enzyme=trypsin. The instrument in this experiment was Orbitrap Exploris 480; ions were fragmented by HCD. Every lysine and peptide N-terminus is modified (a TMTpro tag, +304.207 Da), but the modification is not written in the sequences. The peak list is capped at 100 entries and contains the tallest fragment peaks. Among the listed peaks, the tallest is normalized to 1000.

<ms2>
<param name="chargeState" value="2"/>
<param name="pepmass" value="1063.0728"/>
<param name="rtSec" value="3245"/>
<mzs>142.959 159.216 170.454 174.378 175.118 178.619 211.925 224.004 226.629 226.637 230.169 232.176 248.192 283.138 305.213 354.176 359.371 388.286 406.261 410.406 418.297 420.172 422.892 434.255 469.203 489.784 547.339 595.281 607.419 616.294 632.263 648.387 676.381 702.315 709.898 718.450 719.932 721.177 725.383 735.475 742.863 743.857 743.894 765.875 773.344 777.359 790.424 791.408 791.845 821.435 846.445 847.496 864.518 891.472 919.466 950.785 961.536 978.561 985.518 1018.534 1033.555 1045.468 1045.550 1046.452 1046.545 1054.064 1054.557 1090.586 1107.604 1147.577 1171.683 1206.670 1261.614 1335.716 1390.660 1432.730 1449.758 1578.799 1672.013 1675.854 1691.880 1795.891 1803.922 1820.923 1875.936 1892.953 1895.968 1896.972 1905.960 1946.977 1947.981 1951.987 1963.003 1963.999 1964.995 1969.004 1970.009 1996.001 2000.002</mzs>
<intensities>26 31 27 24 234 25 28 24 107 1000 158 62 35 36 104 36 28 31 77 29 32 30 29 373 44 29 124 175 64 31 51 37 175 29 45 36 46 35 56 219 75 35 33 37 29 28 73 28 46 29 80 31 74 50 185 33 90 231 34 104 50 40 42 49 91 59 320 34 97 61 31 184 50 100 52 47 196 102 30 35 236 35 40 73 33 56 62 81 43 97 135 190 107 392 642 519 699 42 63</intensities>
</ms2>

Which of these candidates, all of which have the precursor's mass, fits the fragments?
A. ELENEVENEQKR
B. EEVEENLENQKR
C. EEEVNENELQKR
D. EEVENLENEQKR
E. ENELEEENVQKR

The answer is ELENEVENEQKR, option A.

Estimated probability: 0.99
Annotated peaks:
| m/z | ion |
|---|---|
| 175.12 | y1 |
| 607.42 | y2 |
| 735.48 | y3 |
| 864.52 | y4 |
| 978.56 | y5 |
| 1107.60 | y6 |
| 1206.67 | y7 |
| 1335.72 | y8 |
| 1449.76 | y9 |
| 725.38 | y9²⁺ |
| 1578.80 | y10 |
| 1691.88 | y11 |
| 846.45 | y11²⁺ |
| 434.26 | b1 |
| 547.34 | b2 |
| 676.38 | b3 |
| 790.42 | b4 |
| 919.47 | b5 |
| 1018.53 | b6 |
| 1147.58 | b7 |
| 1261.61 | b8 |
| 1390.66 | b9 |
| 718.45 | y3-NH3 |
| 847.50 | y4-NH3 |
| 961.54 | y5-NH3 |
| 1090.59 | y6-NH3 |
| 1432.73 | y9-NH3 |
| 406.26 | a1 |
| 648.39 | a3 |
| 891.47 | a5 |
| 1054.06 | prec-H2O²⁺ |
| 1054.56 | prec-NH3²⁺ |
| 305.21 | cleaved tag |